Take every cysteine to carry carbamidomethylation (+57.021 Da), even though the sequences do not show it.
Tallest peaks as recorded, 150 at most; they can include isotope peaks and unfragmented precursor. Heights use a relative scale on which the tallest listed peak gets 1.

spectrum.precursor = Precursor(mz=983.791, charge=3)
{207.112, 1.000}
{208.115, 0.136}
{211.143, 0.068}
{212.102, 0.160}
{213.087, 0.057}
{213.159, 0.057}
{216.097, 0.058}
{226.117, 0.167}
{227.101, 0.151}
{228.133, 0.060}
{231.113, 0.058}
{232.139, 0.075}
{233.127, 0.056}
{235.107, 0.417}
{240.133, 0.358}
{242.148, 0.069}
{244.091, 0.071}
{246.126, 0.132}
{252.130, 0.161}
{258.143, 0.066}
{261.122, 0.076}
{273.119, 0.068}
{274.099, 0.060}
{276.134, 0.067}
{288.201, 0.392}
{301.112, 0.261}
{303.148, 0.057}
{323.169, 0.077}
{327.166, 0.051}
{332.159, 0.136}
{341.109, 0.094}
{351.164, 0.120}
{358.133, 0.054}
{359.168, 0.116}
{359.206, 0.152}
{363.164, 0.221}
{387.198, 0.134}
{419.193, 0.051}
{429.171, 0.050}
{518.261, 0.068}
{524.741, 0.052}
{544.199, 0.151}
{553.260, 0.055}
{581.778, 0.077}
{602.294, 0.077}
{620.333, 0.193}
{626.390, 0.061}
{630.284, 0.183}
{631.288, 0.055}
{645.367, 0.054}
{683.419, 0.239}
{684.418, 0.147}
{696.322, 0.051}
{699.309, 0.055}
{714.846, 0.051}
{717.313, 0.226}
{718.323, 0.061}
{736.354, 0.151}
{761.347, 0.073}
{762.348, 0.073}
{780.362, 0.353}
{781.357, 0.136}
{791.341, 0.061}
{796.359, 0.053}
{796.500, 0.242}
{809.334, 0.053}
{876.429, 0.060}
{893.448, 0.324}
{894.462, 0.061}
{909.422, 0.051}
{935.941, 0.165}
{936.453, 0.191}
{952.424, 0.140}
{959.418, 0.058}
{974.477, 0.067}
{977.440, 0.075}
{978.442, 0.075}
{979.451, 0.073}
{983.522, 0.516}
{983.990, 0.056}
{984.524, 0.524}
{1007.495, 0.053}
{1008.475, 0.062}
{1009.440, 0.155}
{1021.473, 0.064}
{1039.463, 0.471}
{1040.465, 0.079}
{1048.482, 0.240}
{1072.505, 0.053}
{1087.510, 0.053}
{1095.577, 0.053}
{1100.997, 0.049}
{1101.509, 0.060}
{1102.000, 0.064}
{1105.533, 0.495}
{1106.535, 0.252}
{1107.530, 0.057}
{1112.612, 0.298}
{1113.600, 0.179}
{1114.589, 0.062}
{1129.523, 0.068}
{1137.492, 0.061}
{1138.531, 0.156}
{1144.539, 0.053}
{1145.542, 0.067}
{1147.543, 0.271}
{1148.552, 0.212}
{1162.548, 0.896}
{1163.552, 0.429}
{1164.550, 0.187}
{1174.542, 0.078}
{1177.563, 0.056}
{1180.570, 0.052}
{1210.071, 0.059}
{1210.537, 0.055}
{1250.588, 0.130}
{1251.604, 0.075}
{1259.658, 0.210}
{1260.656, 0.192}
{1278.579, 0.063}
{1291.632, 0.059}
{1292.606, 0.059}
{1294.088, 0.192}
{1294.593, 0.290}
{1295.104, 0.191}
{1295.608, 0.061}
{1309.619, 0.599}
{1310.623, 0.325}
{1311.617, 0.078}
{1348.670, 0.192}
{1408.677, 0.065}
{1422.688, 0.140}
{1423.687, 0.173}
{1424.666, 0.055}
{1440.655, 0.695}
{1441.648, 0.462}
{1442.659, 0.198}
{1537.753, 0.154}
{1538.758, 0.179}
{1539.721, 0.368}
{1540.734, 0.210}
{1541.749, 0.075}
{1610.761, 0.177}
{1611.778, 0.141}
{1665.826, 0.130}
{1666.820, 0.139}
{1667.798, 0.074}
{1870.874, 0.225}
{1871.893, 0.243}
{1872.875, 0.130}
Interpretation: SFQPAAFGGESPYAVMFGPDICGSSNKK, 0.99
Mods: only the fixed ones
Elemental formula: C131H193N33O41S2
Calculated mass: 2948.3473 Da
Bond coverage: 15 of 27
Protein match: Calreticulin (PHATRDRAFT_41172, B7GDH4)
Position in protein: 121-148
Protein's organism: Phaeodactylum tricornutum
Residues the ladder does not order: S1-F2, P4-A6, G8-S11, P12-Y13, G23-K28
Explained peaks:
  207.112 a2
  208.115 a2 isotope
  213.087 int PD
  226.117 int QP
  231.113 int VM
  233.127 int PY-CO
  235.107 b2
  240.133 int PAA
  244.091 int GGE
  261.122 int PY
  276.134 int FQ
  332.159 int PYA
  363.164 b3
  387.198 int PAAF
  419.193 int SPYA
  553.260 y10 2+
  581.778 y11 2+
  602.294 b6
  620.333 y6
  762.348 y7-H2O
  780.362 y7
  876.429 y8-NH3
  893.448 y8
  935.941 y17 2+
  1008.475 y9
  1087.510 y10-H2O
  1100.997 y21 2+
  1105.533 y10
  1106.535 y10 isotope
  1107.530 y10 2nd isotope
  1144.539 y11-H2O
  1145.542 y11-H2O isotope
  1162.548 y11
  1163.552 y11 isotope
  1164.550 y11 2nd isotope
  1174.542 y22 2+
  1294.088 y25 2+
  1294.593 y25 2+ isotope
  1295.104 y25 2+ 2nd isotope
  1295.608 y25 2+ 3rd isotope
  1309.619 y12
  1310.623 y12 isotope
  1311.617 y12 2nd isotope
  1440.655 y13
  1441.648 y13 isotope
  1442.659 y13 2nd isotope
  1539.721 y14
  1540.734 y14 isotope
  1541.749 y14 2nd isotope
  1610.761 y15
  1611.778 y15 isotope
  1870.874 y17
  1871.893 y17 isotope

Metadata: Sampled organism(s): Phaeodactylum tricornutum. Recorded for this sample: material: cells. Digestion was done with trypsin. The instrument was Q Exactive Plus.